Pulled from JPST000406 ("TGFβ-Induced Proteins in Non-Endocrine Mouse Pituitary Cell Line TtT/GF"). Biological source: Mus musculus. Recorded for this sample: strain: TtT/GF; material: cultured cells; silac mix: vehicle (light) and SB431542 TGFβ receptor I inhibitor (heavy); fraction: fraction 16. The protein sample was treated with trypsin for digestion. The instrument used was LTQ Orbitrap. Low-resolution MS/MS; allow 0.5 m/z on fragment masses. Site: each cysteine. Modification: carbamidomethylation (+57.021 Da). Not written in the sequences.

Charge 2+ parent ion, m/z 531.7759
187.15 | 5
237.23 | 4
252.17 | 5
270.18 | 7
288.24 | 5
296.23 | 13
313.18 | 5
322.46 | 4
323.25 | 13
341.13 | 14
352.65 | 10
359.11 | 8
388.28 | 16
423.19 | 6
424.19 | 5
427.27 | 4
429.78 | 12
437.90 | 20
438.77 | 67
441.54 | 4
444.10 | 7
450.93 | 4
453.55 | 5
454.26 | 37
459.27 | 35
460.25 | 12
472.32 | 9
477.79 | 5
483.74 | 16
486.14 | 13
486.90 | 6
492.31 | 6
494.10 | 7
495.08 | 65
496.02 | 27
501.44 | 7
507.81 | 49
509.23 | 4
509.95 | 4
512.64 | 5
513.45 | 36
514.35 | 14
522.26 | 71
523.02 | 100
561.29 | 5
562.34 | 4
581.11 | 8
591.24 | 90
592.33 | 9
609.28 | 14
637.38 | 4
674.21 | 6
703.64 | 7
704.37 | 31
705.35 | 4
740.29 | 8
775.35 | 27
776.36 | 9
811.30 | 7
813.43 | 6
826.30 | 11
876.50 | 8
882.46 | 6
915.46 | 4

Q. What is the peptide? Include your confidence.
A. GETALHMAAR(+6)
ID confidence: 0.99
Other contenders: none

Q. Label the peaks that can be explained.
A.
187.15: b2
252.17: y2
270.18: b3-18
288.24: b3
296.23: y5^2 or b6-18^2
323.25: y3
341.13: b4-18
352.65: y6^2
359.11: b4
388.28: y7^2
429.78: y8-18^2
438.77: y8^2
454.26: y4
472.32: b5
523.02: p-18^2
591.24: y5
592.33: y5 iso1
609.28: b6
704.37: y6
705.35: y6 iso1
740.29: b7
775.35: y7
776.36: y7 iso1
811.30: b8
876.50: y8
882.46: b9

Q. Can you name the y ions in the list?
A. y2, y3, y4, y5, y6, y7 and y8.

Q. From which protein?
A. Ankyrin-2 (Ank2, Q8C8R3), residues 464 to 473; number of other genes with the same peptide: 1.

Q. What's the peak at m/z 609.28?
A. m/z 609.28 is labelled b6, which refers to the first 6 residues (GETALH), charge 1+.